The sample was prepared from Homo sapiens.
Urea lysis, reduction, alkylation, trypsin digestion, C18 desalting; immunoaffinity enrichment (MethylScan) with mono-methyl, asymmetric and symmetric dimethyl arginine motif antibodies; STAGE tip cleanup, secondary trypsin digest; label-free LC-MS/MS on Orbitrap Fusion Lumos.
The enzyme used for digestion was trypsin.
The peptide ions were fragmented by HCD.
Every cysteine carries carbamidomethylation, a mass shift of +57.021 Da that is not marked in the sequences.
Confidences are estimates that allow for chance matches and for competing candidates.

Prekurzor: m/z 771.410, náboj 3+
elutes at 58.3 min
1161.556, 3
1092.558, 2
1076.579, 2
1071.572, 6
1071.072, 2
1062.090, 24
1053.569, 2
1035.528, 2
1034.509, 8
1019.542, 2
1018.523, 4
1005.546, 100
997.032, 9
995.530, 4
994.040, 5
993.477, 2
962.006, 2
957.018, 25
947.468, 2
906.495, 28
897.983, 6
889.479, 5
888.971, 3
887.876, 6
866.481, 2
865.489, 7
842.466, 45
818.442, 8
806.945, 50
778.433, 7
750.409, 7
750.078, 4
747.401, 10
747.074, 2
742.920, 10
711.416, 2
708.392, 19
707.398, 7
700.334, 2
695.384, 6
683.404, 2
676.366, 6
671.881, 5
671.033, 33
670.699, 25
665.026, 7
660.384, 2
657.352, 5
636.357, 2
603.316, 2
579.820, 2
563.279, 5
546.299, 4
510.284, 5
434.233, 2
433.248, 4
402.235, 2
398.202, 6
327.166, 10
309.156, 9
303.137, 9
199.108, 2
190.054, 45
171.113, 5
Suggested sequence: (+42.01)-M(+15.99)LPTQAGAAAALGR(+14.02)GSALGGSLNR (near certain, 99%)
Mods: acetylation on the N-terminus, oxidation on M1 and methylation on R14 | Calculated mass: 2311.2067 Da | Explained intensity: 79% | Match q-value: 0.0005 | From protein: Serum response factor (SRF, P11831) | Taxon: Homo sapiens | Neutral mass: 2311.208 Da | Order not fixed by the main ion series: G13-L18, G20-R24
What each peak is:
171.113 internal-LG
190.054 b1
199.108 internal-PT
303.137 b2
309.156 internal-PTQ-H2O
327.166 internal-PTQ
398.202 internal-PTQA
546.299 y5
579.820 y12^2+
603.316 y6
636.357 y13^2+
670.699 y22^3+
671.033 y22^3+ isotope
671.881 y14^2+
700.334 b6
707.398 y15^2+
708.392 y23^3+
742.920 y16^2+
750.078 prec-CH4SO^3+
750.409 prec-CH4SO^3+ isotope
778.433 y17^2+
806.945 y18^2+
842.466 y19^2+
897.983 y20-NH3^2+
906.495 y20^2+
947.468 b21-NH3^2+
957.018 y21^2+
997.032 y22-NH3^2+
1005.546 y22^2+
1053.569 y23-NH3^2+
1062.090 y23^2+